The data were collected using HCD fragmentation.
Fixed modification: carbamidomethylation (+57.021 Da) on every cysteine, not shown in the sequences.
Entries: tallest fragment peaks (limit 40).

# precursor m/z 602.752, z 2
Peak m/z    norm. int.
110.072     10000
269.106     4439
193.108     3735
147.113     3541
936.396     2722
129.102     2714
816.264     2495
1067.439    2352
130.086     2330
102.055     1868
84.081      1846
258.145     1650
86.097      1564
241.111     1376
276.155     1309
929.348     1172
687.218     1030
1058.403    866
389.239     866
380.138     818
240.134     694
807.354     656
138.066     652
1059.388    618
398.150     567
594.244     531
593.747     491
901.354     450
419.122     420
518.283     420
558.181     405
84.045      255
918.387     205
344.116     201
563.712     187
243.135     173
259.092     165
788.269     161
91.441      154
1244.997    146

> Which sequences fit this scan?
HMECEELEK, very high

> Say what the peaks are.
84.045	Imm-E-H2O
84.081	Imm-K-NH3
86.097	Imm-L/I
102.055	Imm-E
110.072	Imm-H
129.102	y1-H2O
130.086	y1-NH3
147.113	y1
241.111	a2
243.135	int(EL)
258.145	y2-H2O
259.092	int(EE)
269.106	b2
276.155	y2
344.116	b5 2+
380.138	b3-H2O
389.239	y3
398.150	b3
419.122	int(ECE)
518.283	y4
558.181	b4
593.747	precursor-H2O 2+
594.244	precursor-NH3 2+
687.218	b5
788.269	a6
807.354	y6
816.264	b6
901.354	a7
918.387	y7-H2O
929.348	b7
936.396	y7
1067.439	y8

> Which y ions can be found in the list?
y1, y2, y3, y4, y6, y7 and y8.